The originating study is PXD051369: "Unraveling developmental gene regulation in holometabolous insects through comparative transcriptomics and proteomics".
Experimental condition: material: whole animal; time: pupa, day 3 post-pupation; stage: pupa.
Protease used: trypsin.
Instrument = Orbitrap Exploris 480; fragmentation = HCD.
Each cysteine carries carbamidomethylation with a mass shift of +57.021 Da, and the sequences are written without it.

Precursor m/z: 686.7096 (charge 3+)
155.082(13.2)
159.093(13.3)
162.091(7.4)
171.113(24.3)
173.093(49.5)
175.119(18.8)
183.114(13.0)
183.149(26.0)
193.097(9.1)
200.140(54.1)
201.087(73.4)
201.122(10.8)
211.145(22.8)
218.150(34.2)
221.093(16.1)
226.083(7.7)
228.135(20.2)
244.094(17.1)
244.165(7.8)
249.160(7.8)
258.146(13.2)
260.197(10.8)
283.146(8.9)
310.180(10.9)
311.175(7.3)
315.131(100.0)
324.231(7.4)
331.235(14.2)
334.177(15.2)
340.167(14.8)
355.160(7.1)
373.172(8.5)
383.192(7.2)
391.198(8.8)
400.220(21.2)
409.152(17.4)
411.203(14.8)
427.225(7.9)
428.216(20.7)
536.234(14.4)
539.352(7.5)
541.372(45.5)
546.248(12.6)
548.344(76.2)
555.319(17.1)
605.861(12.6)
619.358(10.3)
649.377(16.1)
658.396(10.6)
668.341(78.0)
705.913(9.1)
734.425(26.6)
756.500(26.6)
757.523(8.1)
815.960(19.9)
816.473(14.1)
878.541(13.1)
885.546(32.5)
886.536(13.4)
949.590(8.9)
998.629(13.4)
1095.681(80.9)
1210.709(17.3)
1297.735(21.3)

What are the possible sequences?
1. AENLYGLSDPLESKPIIAK | almost certain

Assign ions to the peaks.
171.113  int. GL
173.093  a2+
183.149  int. PL-CO
193.097  int. YG-CO
200.140  y2-H2O+
201.087  b2+
201.122  y2-NH3+
211.145  int. PL
218.150  y2+
221.093  int. YG
226.083  int. EN-H2O
228.135  int. NL
244.094  int. EN
258.146  int. GLS
315.131  b3+
324.231  int. PII
331.235  y3+
334.177  int. LYG
373.172  int. GLSD
391.198  int. NLY
400.220  a4+
428.216  b4+
541.372  y5+
548.344  y10++
555.319  int. PLESK
605.861  y11++
649.377  y12++
705.913  y13++
734.425  y14++
756.500  y7+
815.960  y15++
885.546  y8+
998.629  y9+
1095.681  y10+
1210.709  y11+
1297.735  y12+

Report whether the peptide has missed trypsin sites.
No site was missed.

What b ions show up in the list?
b2, b3 and b4.

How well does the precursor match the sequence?
m/z (calc) = 686.7088; error = +1.2 ppm.

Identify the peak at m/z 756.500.
m/z 756.500 is identified as y7+, representing the last 7 residues (SKPIIAK), charge 1+.